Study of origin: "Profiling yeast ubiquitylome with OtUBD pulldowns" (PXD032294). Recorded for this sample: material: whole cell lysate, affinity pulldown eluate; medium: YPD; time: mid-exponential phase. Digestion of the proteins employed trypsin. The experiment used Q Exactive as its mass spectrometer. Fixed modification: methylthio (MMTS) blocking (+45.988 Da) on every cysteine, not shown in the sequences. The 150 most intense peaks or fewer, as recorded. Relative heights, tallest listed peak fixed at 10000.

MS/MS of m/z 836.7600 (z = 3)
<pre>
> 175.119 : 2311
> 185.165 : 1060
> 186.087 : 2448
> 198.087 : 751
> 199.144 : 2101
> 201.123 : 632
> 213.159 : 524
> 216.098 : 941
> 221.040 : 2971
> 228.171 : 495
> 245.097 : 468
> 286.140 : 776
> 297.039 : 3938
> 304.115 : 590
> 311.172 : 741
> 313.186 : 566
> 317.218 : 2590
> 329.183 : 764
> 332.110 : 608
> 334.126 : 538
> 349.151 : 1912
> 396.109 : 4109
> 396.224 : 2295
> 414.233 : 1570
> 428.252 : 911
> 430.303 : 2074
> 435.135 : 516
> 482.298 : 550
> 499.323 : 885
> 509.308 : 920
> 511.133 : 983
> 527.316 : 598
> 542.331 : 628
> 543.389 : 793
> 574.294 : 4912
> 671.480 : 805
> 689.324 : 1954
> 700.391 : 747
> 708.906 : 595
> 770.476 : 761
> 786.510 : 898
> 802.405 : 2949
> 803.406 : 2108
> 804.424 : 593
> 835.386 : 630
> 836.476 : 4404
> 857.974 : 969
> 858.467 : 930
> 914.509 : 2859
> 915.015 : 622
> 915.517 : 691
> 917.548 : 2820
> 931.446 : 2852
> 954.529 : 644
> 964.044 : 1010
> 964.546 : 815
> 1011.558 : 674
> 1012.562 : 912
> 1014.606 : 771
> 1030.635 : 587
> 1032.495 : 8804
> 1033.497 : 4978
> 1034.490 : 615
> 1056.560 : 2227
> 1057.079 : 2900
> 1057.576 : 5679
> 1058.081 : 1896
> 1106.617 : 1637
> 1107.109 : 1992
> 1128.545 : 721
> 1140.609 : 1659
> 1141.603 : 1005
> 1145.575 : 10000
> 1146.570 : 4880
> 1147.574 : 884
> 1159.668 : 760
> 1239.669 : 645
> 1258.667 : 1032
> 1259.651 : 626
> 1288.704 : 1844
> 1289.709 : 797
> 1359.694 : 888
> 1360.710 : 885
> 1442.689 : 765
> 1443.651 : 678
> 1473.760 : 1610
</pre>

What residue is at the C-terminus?
The residue is lysine (K).

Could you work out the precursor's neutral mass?
2507.258 Da, calculated as (m/z − 1.00728) × 3.

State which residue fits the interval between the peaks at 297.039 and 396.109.
The two peaks differ by 99.070; this matches valine (V), residue mass 99.068.

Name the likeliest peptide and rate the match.
M(ox)CVDAVLSLDRNDLDDKLIGIK
Est. probability: 90%
Also possible: none

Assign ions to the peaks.
mz,ion
317.218,y3
430.303,y4
543.389,y5
671.480,y6
786.510,y7
1014.606,y9
700.391,y12(2+)
857.974,y15(2+)
914.509,y16(2+)
964.044,y17(2+)
1057.079,y19(2+)
1106.617,y20(2+)
297.039,b2
396.109,b3
511.133,b4
332.110,b3-CH4SO
286.140,VDA internal
435.135,CVDA internal
915.015,y16(2+) M+1
915.517,y16(2+) M+2
964.546,y17(2+) M+1
1057.576,y19(2+) M+1
1058.081,y19(2+) M+2